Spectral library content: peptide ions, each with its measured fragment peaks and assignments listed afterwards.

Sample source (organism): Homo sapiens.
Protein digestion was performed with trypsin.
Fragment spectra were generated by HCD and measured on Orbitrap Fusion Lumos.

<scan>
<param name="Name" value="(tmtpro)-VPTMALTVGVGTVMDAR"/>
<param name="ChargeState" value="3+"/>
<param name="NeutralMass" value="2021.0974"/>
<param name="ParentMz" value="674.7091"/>
<mz>120.081 136.076 159.092 173.128 175.119 178.399 178.402 178.409 178.415 197.128 201.123 230.170 246.156 268.165 305.214 358.210 361.183 376.252 376.288 402.734 404.283 418.297 451.320 459.276 475.321 477.262 500.796 501.297 509.800 531.382 536.332 550.388 550.831 576.333 584.373 602.383 622.389 692.339 715.413 733.424 749.360 776.425 777.428 804.461 826.495 827.500 836.483 837.486 848.430 887.437 888.440 905.450 906.453 918.547 943.522 944.524 1000.580 1001.585 1004.519 1005.522 1105.570 1106.569 1820.490 1890.181</mz>
<intensity>0.03 0.03 0.02 0.05 0.04 0.04 0.13 1.00 0.04 0.02 0.03 0.02 0.18 0.05 0.02 0.05 0.02 0.02 0.03 0.06 0.16 0.02 0.04 0.02 0.03 0.02 0.02 0.03 0.03 0.05 0.02 0.02 0.02 0.03 0.08 0.14 0.06 0.03 0.02 0.12 0.11 0.02 0.02 0.14 0.01 0.02 0.07 0.07 0.04 0.02 0.02 0.14 0.19 0.02 0.02 0.04 0.03 0.03 0.04 0.05 0.02 0.04 0.03 0.03</intensity>
<ion>"" "" "" "" "y1" "" "" "" "" "" "" "" "y2" "" "whole tag" "" "y3" "" "a1" "" "b1" "" "" "" "" "" "" "" "" "" "" "" "" "" "b3-H2O" "b3" "" "y6" "b4-H2O" "b4" "y7" "" "" "b5" "" "" "" "" "y8" "y9-H2O" "" "y9" "" "" "" "" "b7-H2O" "" "y10" "" "y11" "" "" ""</ion>
</scan>
Assignment confidence: near certain, 99%